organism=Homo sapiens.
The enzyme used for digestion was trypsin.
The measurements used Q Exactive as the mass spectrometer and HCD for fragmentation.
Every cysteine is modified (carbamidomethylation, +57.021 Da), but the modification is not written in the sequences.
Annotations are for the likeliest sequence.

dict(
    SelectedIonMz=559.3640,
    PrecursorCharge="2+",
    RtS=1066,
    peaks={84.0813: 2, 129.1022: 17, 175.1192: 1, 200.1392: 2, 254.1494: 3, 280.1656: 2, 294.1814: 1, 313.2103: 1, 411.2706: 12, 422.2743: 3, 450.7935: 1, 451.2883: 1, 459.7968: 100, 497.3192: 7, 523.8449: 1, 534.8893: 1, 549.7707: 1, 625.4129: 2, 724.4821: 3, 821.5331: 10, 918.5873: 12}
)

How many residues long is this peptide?
Number of residues: 10.

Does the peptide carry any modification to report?
No modifications to list.

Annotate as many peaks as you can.
175.1192 = y1, 497.3192 = y4, 625.4129 = y5, 313.2103 = y5(2+), 724.4821 = y6, 821.5331 = y7, 411.2706 = y7(2+), 918.5873 = y8, 459.7968 = y8(2+), 523.8449 = y9(2+), 200.1392 = b2, 451.2883 = y8-17(2+), 280.1656 = b3-17, 294.1814 = int PPV, 422.2743 = int KPPV, 84.0813 = K-17 immonium

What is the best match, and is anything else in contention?
AKPPVKPKPR (0.99)